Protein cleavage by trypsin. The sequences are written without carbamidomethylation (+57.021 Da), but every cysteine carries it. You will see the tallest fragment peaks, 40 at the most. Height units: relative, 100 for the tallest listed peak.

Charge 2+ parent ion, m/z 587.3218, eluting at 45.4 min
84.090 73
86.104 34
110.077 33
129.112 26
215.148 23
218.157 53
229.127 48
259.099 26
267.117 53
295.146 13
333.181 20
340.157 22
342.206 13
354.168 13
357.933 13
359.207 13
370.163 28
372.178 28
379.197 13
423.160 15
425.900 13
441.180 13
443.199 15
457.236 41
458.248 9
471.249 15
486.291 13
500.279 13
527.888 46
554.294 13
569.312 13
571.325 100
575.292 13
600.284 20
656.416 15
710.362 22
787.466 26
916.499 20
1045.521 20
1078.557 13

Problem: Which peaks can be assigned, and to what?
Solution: y2 +AK = 218.157, y3 +D = 333.181, y5 +EI = 575.292, y7 +IV = 787.466, y8 +E = 916.499, y9 +E = 1045.521, b4 = 500.279, b3-NH3 = 370.163, b6-H2O = 710.362, a3 = 359.207, internal EIV = 342.206, internal EEI-H2O = 354.168, internal EEI = 372.178, internal VEID = 457.236, internal EEIV = 471.249

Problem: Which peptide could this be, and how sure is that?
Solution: KEEIVEIDAK, near certain